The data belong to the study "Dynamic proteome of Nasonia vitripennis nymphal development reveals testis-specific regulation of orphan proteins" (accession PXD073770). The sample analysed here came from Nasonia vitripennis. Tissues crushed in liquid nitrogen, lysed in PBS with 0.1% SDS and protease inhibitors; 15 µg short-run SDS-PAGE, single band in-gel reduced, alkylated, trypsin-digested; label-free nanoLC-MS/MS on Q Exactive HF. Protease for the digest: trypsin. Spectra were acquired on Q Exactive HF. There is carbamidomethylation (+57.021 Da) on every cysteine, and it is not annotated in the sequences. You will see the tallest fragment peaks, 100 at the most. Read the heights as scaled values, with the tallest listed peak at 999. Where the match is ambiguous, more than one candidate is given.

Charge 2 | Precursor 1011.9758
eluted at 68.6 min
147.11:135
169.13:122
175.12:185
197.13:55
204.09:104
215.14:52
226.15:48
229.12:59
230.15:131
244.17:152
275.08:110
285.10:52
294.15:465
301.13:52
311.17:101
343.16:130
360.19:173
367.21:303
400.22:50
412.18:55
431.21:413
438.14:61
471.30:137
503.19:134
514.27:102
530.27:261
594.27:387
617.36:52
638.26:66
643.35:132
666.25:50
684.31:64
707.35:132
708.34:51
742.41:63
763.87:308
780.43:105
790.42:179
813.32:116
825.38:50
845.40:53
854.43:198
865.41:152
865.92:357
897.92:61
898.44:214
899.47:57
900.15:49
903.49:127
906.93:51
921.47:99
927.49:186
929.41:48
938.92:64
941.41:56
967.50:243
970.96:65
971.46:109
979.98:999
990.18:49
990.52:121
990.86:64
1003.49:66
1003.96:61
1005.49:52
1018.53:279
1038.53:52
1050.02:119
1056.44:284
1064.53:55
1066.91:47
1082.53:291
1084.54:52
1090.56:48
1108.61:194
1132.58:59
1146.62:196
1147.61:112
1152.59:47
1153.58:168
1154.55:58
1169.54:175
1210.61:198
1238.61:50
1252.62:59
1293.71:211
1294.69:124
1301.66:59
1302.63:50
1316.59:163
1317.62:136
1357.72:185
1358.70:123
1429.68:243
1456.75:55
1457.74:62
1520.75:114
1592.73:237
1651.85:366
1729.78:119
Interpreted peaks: y(1) +K at 147.11, y(2) +M(ox) at 294.15, y(3) +H at 431.21, y(4) +Y at 594.27, y(5) +I at 707.35, y(6) +F at 854.43, y(7) +I at 967.50, y(8) +D at 1082.53, y(9) +K at 1210.61, y(11) +YF at 1520.75, y(13)++ +NC at 897.92, b(2) +LD at 229.12, b(3) +N at 343.16, b(4) +C at 503.19, b(5) +Y at 666.25, b(6) +F at 813.32, b(7) +K at 941.41, b(8) +D at 1056.44, b(9) +I at 1169.54, b(10) +F at 1316.59, b(11) +I at 1429.68, b(12) +Y at 1592.73, b(13) +H at 1729.78, b(13)++ at 865.41, b(14)++ +M(ox) at 938.92, y(2)-CH4SO at 230.15, y(3)-CH4SO at 367.21, y(4)-CH4SO at 530.27, y(6)-CH4SO at 790.42, y(8)-CH4SO at 1018.53, y(8)-H2O at 1064.53, y(9)-CH4SO at 1146.62, y(11)-CH4SO at 1456.75, y(13)-CH4SO++ at 865.92, a(5) at 638.26, p-CH4SO++ at 979.98, NCY internal at 438.14
Top candidate: LDNCYFKDIFIYHM(ox)K [secure, 99%]
Modified residues: oxidation on M14
Formula: C94H135N21O25S2
Monoisotopic mass: 2021.9379 Da
Precursor error: -0.4 ppm
Intensity explained: 55%
Bonds covered: 13 of 14
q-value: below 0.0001
Measured neutral mass: 2021.937 Da
Order not fixed by the main ion series: L1-D2